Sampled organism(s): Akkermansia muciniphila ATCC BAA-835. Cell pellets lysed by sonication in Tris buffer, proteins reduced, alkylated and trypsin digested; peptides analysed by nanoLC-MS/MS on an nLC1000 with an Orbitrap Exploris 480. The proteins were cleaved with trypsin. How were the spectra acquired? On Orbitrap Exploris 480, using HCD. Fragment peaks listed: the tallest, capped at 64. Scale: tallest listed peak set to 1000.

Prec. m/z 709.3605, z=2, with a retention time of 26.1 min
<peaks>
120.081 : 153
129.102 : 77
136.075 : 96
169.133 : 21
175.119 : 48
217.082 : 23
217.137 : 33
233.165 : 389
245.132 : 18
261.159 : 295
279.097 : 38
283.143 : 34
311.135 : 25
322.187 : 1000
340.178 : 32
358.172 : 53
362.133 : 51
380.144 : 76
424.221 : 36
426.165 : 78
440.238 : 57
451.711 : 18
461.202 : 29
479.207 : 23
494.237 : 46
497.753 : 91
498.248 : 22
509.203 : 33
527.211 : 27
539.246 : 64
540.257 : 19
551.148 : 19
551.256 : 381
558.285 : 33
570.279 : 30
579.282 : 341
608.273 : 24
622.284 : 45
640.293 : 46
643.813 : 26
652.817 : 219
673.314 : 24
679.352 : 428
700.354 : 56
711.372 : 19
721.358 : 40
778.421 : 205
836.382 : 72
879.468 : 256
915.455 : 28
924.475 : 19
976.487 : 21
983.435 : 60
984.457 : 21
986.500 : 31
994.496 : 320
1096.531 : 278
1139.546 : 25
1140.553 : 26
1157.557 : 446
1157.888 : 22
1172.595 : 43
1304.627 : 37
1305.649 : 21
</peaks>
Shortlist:
1. LFYDTVKGGDFR (confidence 0.99)
Precursor mass error: +1.9 ppm
Bonds covered: 10 of 11
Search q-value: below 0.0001
Neutral mass: 1416.706 Da
Residues the ladder does not order: G9-D10
Assignments:
<peaks>
120.081 : 153 (imm(F))
129.102 : 77 (none)
136.075 : 96 (imm(Y))
169.133 : 21 (none)
175.119 : 48 (y1)
217.082 : 23 (internal DT)
217.137 : 33 (none)
233.165 : 389 (a2)
245.132 : 18 (none)
261.159 : 295 (b2)
279.097 : 38 (internal YD)
283.143 : 34 (none)
311.135 : 25 (none)
322.187 : 1000 (y2)
340.178 : 32 (y6 2+)
358.172 : 53 (internal KGGD)
362.133 : 51 (internal YDT-H2O)
380.144 : 76 (internal YDT)
424.221 : 36 (b3)
426.165 : 78 (internal FYD)
440.238 : 57 (y8 2+)
451.711 : 18 (none)
461.202 : 29 (none)
479.207 : 23 (none)
494.237 : 46 (y4)
497.753 : 91 (y9 2+)
498.248 : 22 (none)
509.203 : 33 (none)
527.211 : 27 (internal FYDT)
539.246 : 64 (b4)
540.257 : 19 (b10-NH3 2+)
551.148 : 19 (none)
551.256 : 381 (y5)
558.285 : 33 (none)
570.279 : 30 (y10-H2O 2+)
579.282 : 341 (y10 2+)
608.273 : 24 (none)
622.284 : 45 (b5-H2O)
640.293 : 46 (b5)
643.813 : 26 (y11-H2O 2+)
652.817 : 219 (y11 2+)
673.314 : 24 (none)
679.352 : 428 (y6)
700.354 : 56 (precursor-H2O 2+)
711.372 : 19 (none)
721.358 : 40 (b6-H2O)
778.421 : 205 (y7)
836.382 : 72 (none)
879.468 : 256 (y8)
915.455 : 28 (none)
924.475 : 19 (b8)
976.487 : 21 (y9-H2O)
983.435 : 60 (none)
984.457 : 21 (none)
986.500 : 31 (none)
994.496 : 320 (y9)
1096.531 : 278 (b10)
1139.546 : 25 (y10-H2O)
1140.553 : 26 (y10-H2O M+1)
1157.557 : 446 (y10)
1157.888 : 22 (none)
1172.595 : 43 (none)
1304.627 : 37 (y11)
1305.649 : 21 (none)
</peaks>